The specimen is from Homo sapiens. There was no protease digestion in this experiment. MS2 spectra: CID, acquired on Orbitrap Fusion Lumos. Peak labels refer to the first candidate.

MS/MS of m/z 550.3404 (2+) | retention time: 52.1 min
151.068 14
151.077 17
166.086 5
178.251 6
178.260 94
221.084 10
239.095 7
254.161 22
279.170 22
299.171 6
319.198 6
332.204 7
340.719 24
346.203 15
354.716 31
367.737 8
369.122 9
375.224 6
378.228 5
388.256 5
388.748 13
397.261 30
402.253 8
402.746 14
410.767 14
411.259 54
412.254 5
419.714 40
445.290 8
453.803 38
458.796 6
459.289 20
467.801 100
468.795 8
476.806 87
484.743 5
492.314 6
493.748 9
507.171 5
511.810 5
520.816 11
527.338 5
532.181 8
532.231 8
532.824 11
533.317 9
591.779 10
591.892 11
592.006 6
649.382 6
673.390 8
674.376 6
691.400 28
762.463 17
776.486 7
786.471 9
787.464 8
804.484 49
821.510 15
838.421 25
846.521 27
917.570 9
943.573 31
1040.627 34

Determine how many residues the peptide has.
Number of residues: 9.

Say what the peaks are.
166.086 is y1 | 279.170 is y2 | 846.521 is y7 | 943.573 is y8 | 254.161 is b2 | 319.198 is b5++ | 354.716 is b6++ | 821.510 is b7 | 411.259 is b7++ | 467.801 is b8++ | 673.390 is y6-NH3 | 691.400 is b6-NH3 | 346.203 is b6-NH3++ | 804.484 is b7-NH3 | 402.253 is b7-H2O++ | 402.746 is b7-NH3++ | 917.570 is b8-NH3 | 458.796 is b8-H2O++ | 459.289 is b8-NH3++ | 299.171 is int. LNA | 412.254 is int. LNAI

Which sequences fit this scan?
RPRLNAILF, firm, 99%